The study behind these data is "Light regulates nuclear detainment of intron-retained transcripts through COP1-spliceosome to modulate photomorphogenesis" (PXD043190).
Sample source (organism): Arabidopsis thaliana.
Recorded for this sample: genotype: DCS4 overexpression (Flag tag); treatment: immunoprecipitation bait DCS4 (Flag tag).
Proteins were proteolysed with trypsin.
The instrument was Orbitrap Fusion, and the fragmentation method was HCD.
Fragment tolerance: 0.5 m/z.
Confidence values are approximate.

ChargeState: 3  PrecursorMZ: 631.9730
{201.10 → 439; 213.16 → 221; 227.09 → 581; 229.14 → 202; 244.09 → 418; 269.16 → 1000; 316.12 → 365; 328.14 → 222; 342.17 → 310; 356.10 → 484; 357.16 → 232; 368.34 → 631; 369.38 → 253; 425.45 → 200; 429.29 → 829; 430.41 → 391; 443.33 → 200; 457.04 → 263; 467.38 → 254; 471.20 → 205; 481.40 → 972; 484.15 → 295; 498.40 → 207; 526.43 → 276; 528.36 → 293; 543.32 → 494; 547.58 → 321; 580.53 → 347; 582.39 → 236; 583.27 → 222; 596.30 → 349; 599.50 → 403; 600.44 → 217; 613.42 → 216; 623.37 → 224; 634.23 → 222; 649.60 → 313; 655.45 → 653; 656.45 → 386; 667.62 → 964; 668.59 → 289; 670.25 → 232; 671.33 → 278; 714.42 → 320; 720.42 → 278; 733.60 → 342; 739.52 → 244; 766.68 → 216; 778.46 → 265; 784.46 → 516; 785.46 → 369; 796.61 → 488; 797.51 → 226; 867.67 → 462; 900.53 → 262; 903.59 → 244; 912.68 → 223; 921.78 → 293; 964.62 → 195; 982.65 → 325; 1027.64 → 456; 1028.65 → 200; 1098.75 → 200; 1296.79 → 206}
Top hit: IAEDPEEQDAESVLVLH
Confidence: 99%
Other possibilities: -
Intensity explained: 44% | Residues whose order the peaks leave open: I1-D4, L16-H17
Peaks accounted for: y2 269.16, y4 481.40, y6 667.62, b4 429.29, b6 655.45, y3 368.34, b7 784.46, y7 796.61, y8 867.67, b9 1027.64, y5 580.53, y13++ 733.60, y9 982.65, y6 13C 668.59, b5 526.43, b8++ 457.04, y7 13C 797.51, a5 498.40, b9 13C 1028.65, y8-H2O++ 425.45, y9-H2O 964.62